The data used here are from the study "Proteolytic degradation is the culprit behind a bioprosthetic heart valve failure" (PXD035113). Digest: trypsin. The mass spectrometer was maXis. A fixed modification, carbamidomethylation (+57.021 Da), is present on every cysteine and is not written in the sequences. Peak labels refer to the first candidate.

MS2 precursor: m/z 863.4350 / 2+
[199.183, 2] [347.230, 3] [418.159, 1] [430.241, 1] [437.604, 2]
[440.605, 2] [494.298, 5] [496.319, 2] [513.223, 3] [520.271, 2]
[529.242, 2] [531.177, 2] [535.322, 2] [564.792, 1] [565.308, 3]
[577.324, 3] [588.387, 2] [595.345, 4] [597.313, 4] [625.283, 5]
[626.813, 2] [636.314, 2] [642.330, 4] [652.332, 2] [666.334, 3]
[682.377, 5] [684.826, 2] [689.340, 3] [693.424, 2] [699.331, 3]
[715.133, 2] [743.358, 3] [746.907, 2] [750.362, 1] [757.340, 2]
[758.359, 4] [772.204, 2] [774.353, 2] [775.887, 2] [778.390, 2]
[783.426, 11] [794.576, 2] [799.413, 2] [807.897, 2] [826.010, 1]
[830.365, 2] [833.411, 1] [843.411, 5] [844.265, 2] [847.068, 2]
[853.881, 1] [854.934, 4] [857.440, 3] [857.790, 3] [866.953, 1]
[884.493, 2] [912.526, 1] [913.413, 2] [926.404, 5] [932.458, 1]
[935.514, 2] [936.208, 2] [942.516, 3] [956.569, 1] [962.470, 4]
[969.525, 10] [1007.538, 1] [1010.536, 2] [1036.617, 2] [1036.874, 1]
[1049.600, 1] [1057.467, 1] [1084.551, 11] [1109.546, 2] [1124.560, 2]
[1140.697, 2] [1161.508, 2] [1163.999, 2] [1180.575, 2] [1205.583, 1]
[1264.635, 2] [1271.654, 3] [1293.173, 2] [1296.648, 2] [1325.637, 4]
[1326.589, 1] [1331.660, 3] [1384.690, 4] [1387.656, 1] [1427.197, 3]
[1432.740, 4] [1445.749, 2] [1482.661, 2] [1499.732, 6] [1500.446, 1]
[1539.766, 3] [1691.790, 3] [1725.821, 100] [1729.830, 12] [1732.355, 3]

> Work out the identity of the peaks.
m/z 347.230: y3 +SKL
m/z 494.298: y4 +F
m/z 595.345: y5 +T
m/z 682.377: y6 +S
m/z 783.426: y7 +T
m/z 969.525: y9 +SV
m/z 1084.551: y10 +D
m/z 1384.690: y12 +NW
m/z 750.362: y13 2+ +D
m/z 642.330: b5
m/z 626.813: y11-H2O 2+
m/z 1482.661: y13-NH3
m/z 199.183: a2
m/z 854.934: precursor-NH3 2+

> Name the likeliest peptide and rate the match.
LLDNWDSVTSTFSKL
Conf.: 99%
Not ruled out: n/a

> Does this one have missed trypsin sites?
Missed sites: 1, after K14.

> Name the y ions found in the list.
y3, y4, y5, y6, y7, y9, y10, y12 and y13.

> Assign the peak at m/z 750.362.
The peak at m/z 750.362 is y13 2+: the last 13 residues (DNWDSVTSTFSKL), charge 2+.

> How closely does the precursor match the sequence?
From the calculated m/z, 863.4383, an error of -3.9 ppm follows.